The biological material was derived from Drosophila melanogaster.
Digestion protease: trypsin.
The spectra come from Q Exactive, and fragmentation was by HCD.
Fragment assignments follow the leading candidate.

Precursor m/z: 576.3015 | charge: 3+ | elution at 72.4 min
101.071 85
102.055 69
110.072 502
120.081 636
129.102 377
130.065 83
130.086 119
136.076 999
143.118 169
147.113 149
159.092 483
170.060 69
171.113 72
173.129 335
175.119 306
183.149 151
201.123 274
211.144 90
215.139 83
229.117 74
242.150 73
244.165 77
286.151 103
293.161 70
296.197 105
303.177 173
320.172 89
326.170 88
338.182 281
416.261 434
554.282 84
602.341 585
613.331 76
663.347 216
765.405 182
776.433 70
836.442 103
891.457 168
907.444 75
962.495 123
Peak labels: 175.119 (y1 +R) | 303.177 (y2 +Q) | 416.261 (y3 +L) | 602.341 (y4 +W) | 765.405 (y5 +Y) | 836.442 (y6 +A) | 201.123 (b2 +SL) | 338.182 (b3 +H) | 663.347 (b6 +PLD) | 776.433 (b7 +I) | 891.457 (b8 +D) | 962.495 (b9 +A) | 286.151 (y2-NH3) | 293.161 (y4-NH3^2+) | 320.172 (b3-H2O) | 554.282 (b10-H2O^2+) | 173.129 (a2) | 183.149 (PL-CO internal) | 211.144 (PL internal) | 229.117 (LD internal) | 242.150 (LQ internal) | 326.170 (PLD internal) | 101.071 (immonium Q) | 110.072 (immonium H) | 136.076 (immonium Y) | 159.092 (immonium W)
Peptide call: SLHPLDIDAYWLQR, near certain, 99%
Formula: C80H119N21O22 | Monoisotopic mass: 1725.8839 Da | Matched intensity: 74% | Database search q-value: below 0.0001 | Protein's organism: Drosophila melanogaster | Residues the ladder does not order: S1-L2, P4-D6